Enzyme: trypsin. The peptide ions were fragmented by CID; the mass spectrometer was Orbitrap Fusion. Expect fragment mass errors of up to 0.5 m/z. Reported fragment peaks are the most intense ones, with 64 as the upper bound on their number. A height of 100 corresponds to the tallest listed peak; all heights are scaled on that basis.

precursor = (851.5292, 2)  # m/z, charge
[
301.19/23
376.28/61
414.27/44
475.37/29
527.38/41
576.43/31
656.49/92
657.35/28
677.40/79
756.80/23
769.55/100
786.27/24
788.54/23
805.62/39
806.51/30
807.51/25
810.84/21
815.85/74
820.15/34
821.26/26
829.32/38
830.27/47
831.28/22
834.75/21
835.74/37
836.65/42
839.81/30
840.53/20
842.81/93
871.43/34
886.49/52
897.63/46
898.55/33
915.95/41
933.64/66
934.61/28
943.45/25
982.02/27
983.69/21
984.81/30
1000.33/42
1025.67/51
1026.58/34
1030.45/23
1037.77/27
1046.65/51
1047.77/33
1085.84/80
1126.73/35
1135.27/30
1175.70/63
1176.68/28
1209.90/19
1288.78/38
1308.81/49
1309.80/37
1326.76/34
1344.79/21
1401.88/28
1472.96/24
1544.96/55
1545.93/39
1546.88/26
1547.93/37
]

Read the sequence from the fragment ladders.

Given a precursor m/z of 851.5292 and a charge of 2+, the neutral mass equals 1701.044 Da.

The y ladder begins at 19.018 (water plus a proton) and is read from the C-terminus:
y1 376.28: +357.26 = K(+229.16)
y2 475.37: +99.09 = V
y3 576.43: +101.06 = T
y4 677.40: +100.97 = T
y5 805.62: +128.22 = Q
y6 933.64: +128.02 = Q
y7 1046.65: +113.01 = L/I
y8 1175.70: +129.05 = E
y9 1288.78: +113.08 = L/I
y10 1401.88: +113.10 = L/I
Delta (MH+ - last y): 300.17 = A with the terminal +229.16

b series read N-terminus first; origin at a proton (1.007):
b1 301.19: +300.18 = A with the terminal +229.16
b2 414.27: +113.08 = L/I
b3 527.38: +113.11 = L/I
b4 656.49: +129.11 = E
b5 769.55: +113.06 = L/I
b6 897.63: +128.08 = Q
b7 1025.67: +128.04 = Q
b8 1126.73: +101.06 = T
b10 1326.76: +200.03 = a mass that would fit A + E, or L/I + S, or T + V
From the final b ion to the whole peptide (MH+ minus water): 357.28 = K(+229.16)

Peptide matched to the spectrum: (tmt)-ALLELQQTTVK(tmt), computed mass 1701.044 Da. Caveat: nothing in these steps tells L from I.

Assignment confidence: 0.99
Identified fragments: 376.28 [y1+]; 475.37 [y2+]; 576.43 [y3+]; 677.40 [y4+]; 805.62 [y5+]; 933.64 [y6+]; 1046.65 [y7+]; 1175.70 [y8+]; 1288.78 [y9+]; 1401.88 [y10+]; 301.19 [b1+]; 414.27 [b2+]; 527.38 [b3+]; 656.49 [b4+]; 769.55 [b5+]; 897.63 [b6+]; 1025.67 [b7+]; 1126.73 [b8+]; 1326.76 [b10+]; 788.54 [y5-NH3+]; 1308.81 [b10-H2O+]; 842.81 [parent-H2O++]; 657.35 [b4+ 13C]; 898.55 [b6+ 13C]; 934.61 [y6+ 13C]; 1026.58 [b7+ 13C]; 1047.77 [y7+ 13C]; 1176.68 [y8+ 13C]; 1309.80 [b10-H2O+ 13C]